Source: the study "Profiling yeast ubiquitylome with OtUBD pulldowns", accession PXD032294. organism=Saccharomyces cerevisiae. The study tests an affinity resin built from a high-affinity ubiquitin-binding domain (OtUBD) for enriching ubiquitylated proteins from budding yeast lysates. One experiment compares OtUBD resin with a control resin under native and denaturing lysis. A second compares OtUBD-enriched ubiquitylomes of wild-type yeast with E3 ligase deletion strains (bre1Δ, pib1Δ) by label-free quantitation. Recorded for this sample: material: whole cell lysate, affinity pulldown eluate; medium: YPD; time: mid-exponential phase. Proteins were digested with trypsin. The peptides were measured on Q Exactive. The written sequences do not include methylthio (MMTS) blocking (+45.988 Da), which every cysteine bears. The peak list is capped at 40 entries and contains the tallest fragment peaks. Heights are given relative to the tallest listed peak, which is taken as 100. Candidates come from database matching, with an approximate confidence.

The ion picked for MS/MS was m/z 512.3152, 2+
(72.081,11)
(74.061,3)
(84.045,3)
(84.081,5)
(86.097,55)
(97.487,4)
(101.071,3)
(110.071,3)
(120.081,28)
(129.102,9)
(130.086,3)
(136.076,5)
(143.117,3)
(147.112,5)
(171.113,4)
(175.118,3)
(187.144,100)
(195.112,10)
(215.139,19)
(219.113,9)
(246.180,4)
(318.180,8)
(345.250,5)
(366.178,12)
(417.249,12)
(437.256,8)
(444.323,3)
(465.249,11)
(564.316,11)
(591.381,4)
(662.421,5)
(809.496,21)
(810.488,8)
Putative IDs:
#1 TLFAFVVVK 0.99
Modifications: none
Elemental formula: C52H82N10O11
Theoretical neutral mass: 1022.6165 Da
Precursor error: -0.6 ppm
Explained intensity: 83%
Bonds covered: 7 of 8
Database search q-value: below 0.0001
Protein match: Transcription factor BYE1 (BYE1, P36106)
Precursor neutral mass: 1022.616 Da
Residues the ladder does not order: T1-L2
Matched peaks: {"72.081": "immonium V", "74.061": "a1+", "84.081": "immonium K-NH3", "86.097": "immonium L/I", "120.081": "immonium F", "129.102": "y1-H2O+", "130.086": "y1-NH3+", "147.112": "y1+", "187.144": "a2+", "215.139": "b2+", "219.113": "int FA", "246.180": "y2+", "318.180": "int AFV", "345.250": "y3+", "366.178": "int FAF", "417.249": "int AFVV", "444.323": "y4+", "465.249": "int FAFV", "591.381": "y5+", "662.421": "y6+", "809.496": "y7+"}